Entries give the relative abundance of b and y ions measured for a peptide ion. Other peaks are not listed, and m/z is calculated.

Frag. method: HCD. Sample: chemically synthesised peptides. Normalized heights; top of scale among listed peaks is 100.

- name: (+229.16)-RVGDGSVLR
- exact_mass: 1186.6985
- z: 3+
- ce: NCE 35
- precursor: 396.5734
mass/charge  norm. int.  annotation
175.119  100  y1
401.224  47  b6^2
531.325  47  y5
329.198  44  b4^2
288.203  27  y2
450.759  20  b7^2
387.271  17  y3
401.725  17  y8^2
474.303  16  y4
193.639  14  b1^2
703.373  12  y7
801.442  12  b6
802.442  12  y8
646.352  11  y6
357.708  9  b5^2
507.301  8  b8^2
657.388  5  b4
194.139  3  y3^2
271.684  3  b3^2
714.410  2  b5

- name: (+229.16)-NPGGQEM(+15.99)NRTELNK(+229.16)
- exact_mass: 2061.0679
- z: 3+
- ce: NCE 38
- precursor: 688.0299
mass/charge  norm. int.  annotation
344.213  100  b1
683.367  20  b5
490.319  19  y2
603.403  17  y3
376.276  14  y1
812.410  13  b6
732.445  12  y4
859.938  12  y13^2
833.493  10  y5
552.322  9  y7^2
498.287  6  b3
555.309  6  b4
625.840  4  y8^2
441.266  3  b2
495.301  3  y6^2
615.298  3  b9^2
730.344  1  b11^2
811.412  1  y12^2
843.907  1  b13^2

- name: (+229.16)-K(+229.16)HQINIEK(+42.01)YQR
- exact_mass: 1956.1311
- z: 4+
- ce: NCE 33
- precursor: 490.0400
mass/charge  norm. int.  annotation
540.340  100  b5^2
426.776  73  b3^2
360.562  49  b5^3
636.346  45  y4
362.747  43  b2^2
466.241  38  y3
483.318  30  b4^2
765.389  30  y5
284.853  26  b3^3
661.403  20  b7^2
596.882  18  b6^2
303.178  13  y2
322.548  11  b4^3
175.119  10  y1
878.473  8  y6
992.516  7  y7
398.257  5  b6^3
318.677  4  y4^2
233.624  3  y3^2
294.218  2  b1^2
587.428  2  b1
746.456  2  b8^2
439.740  1  y6^2
441.271  1  b7^3

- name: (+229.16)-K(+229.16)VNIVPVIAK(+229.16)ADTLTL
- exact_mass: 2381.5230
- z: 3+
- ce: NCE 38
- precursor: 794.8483
mass/charge  norm. int.  annotation
506.850  100  b5^2
457.315  97  b4^2
400.773  85  b3^2
1370.846  17  y11
604.910  11  b7^2
913.624  11  b4
1012.692  11  b5
800.539  9  b3
1061.640  7  y8
233.150  6  y2
343.752  5  b2^2
1174.724  5  y9
555.376  4  b6^2
587.428  4  b1
990.603  4  y7
294.218  3  b1^2
968.632  3  b12^2
661.452  2  b8^2
686.497  2  b2
1273.793  2  y10
132.102  1  y1
875.600  1  b10^2
1019.156  1  b13^2
1208.813  1  b7

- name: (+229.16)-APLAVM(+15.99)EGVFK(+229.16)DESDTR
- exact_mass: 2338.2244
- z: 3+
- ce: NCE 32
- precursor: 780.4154
mass/charge  norm. int.  annotation
276.167  100  y2
1032.540  38  b15^2
301.207  37  b1
607.268  17  y5
691.859  14  y10^2
1020.019  14  y16^2
582.381  12  b4
175.119  11  y1
681.450  11  b5
866.989  9  b12^2
478.226  6  y4
1083.064  6  b16^2
511.344  5  b3
756.381  4  y11^2
931.510  4  b13^2
613.814  3  y8^2
722.295  3  y6
957.528  3  b7
1226.621  3  y8
398.260  2  b2
809.476  2  b11^2
914.951  2  y14^2
1014.549  2  b8
1079.553  2  y7
1382.711  2  y10
391.194  1  y3
663.349  1  y9^2
828.485  1  b6
829.898  1  y12^2
879.432  1  y13^2
971.493  1  y15^2

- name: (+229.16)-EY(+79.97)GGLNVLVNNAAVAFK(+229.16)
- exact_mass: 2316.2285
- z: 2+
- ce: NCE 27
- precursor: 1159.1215
mass/charge  norm. int.  annotation
594.381  100  y3
1063.610  70  y8
376.276  68  y1
523.344  58  y2
1254.633  54  b9
1042.481  53  b7
1155.565  45  b8
1162.678  44  y9
1275.762  38  y10
693.450  32  y4
1723.862  31  b14
764.487  30  y5
949.567  24  y7
829.369  23  b5
943.412  20  b6
835.524  19  y6
1368.676  14  b10
1941.967  14  b16
359.213  13  b1
602.242  12  b2
1374.831  11  y11
1624.793  11  b13
1482.719  10  b11
1488.874  9  y12
659.264  7  b3
716.285  6  b4
1716.001  6  y15
1959.030  5  y16

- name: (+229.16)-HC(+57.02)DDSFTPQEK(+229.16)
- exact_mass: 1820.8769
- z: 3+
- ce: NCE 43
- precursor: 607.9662
mass/charge  norm. int.  annotation
505.318  100  y2
730.430  88  y4
379.160  84  b4^2
376.276  81  y1
367.229  70  b1
757.314  63  b4
633.377  56  y3
321.647  48  b3^2
422.676  47  b5^2
844.346  39  b5
365.718  34  y4^2
642.287  32  b3
527.260  15  b2
264.134  10  b2^2
991.414  9  b6
184.118  4  b1^2
831.477  4  y5
317.192  3  y3^2
496.211  2  b6^2
1092.462  1  b7

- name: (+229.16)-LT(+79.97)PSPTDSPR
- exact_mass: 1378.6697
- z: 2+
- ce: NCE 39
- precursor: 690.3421
mass/charge  norm. int.  annotation
359.204  100  y3
856.416  86  y8
343.254  32  b1
175.119  25  y1
272.172  18  y2
672.331  13  y6
524.268  7  b2
759.363  4  y7
474.231  3  y4
1021.480  2  b7

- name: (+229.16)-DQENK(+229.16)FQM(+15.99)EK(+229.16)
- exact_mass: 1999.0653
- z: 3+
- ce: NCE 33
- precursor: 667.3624
mass/charge  norm. int.  annotation
345.197  100  b1
610.837  100  b6^2
674.867  100  b7^2
376.276  50  y1
537.303  50  b5^2